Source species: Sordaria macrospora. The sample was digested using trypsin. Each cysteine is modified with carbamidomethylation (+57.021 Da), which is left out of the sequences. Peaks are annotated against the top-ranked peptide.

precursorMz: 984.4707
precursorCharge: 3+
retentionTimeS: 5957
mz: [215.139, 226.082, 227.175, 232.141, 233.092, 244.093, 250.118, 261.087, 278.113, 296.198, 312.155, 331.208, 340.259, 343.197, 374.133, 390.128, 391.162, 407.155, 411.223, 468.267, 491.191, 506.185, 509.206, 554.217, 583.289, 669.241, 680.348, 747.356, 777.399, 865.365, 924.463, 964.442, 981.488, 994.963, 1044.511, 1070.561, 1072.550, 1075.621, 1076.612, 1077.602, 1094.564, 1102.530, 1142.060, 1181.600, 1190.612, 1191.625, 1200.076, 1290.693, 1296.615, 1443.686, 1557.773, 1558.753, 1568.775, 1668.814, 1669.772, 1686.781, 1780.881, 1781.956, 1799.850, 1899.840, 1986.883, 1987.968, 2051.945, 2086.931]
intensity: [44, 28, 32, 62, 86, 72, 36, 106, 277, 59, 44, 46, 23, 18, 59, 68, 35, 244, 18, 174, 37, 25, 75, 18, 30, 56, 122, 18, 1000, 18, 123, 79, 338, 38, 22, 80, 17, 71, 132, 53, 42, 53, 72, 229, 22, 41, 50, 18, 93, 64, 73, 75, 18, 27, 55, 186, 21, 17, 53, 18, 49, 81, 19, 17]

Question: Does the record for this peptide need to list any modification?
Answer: No, none to report.

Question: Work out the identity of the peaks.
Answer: 232.141 = y(2) +GR, 331.208 = y(3) +V, 468.267 = y(4) +H, 583.289 = y(5) +D, 680.348 = y(6) +P, 777.399 = y(7) +P, 924.463 = y(8) +F, 981.488 = y(9) +G, 1094.564 = y(10) +L, 1181.600 = y(11) +S, 1296.615 = y(12) +D, 1443.686 = y(13) +F, 1557.773 = y(14) +N, 1686.781 = y(15) +E, 1799.850 = y(16) +I, 1987.968 = y(18) +ST, 1142.060 = y(21)^2 +PVV, 278.113 = b(2) +YN, 407.155 = b(3) +E, 554.217 = b(4) +F, 669.241 = b(5) +D, 865.365 = b(7) +PV, 964.442 = b(8) +V, 1669.772 = y(15)-NH3, 261.087 = b(2)-NH3, 390.128 = b(3)-NH3, 250.118 = a(2), 215.139 = internal-TI, 226.082 = internal-NE-H2O, 244.093 = internal-NE, 296.198 = internal-PVV, 312.155 = internal-DPV, 391.162 = internal-NEF, 411.223 = internal-DPVV, 506.185 = internal-NEFD

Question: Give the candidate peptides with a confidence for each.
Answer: YNEFDPVVSTIENFDSLGFPPDHVGR [very high]

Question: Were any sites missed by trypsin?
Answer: No, none.

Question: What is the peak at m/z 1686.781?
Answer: m/z 1686.781 is due to y(15), that is, the last 15 residues (ENFDSLGFPPDHVGR), charge 1+.

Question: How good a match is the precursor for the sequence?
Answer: The error is +4.4 ppm, given a calculated m/z of 984.4664.

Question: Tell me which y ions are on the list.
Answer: y2, y3, y4, y5, y6, y7, y8, y9, y10, y11, y12, y13, y14, y15, y16, y18 and y21.